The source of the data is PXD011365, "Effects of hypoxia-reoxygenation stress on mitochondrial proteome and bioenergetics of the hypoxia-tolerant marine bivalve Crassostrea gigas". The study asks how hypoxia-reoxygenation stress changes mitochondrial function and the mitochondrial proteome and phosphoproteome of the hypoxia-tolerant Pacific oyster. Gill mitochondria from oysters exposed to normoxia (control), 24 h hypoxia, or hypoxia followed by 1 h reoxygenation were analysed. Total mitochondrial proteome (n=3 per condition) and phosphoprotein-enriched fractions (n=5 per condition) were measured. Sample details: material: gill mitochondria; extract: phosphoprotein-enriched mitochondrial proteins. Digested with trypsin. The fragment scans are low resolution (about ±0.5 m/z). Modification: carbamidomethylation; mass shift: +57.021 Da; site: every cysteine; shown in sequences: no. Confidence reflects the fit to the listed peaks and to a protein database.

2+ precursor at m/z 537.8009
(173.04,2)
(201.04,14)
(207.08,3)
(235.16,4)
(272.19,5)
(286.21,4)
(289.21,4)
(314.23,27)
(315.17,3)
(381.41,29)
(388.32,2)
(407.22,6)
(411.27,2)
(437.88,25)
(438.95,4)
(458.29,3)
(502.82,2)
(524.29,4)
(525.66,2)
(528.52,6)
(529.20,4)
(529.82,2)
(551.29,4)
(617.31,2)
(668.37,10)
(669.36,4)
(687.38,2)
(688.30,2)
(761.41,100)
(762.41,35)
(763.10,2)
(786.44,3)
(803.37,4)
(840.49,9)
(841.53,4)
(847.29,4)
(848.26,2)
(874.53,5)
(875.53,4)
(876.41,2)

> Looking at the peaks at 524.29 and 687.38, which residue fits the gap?
Peak-to-peak difference 163.09; matches tyrosine (Y), residue mass 163.06.

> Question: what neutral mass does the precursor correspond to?
Applying (m/z − 1.00728) × 2 yields 1073.587 Da.

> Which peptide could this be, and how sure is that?
AEIPIYVNR
Assignment confidence: 0.99

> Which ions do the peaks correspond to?
173.04 = a2 | 201.04 = b2 | 272.19 = y2-NH3 | 286.21 = a3 | 289.21 = y2 | 314.23 = b3 | 381.41 = y6^2+ | 388.32 = y3 | 411.27 = b4 | 437.88 = y7^2+ | 524.29 = b5 | 551.29 = y4 | 687.38 = b6 | 761.41 = y6 | 762.41 = y6 iso1 | 786.44 = b7 | 874.53 = y7 | 875.53 = y7 iso1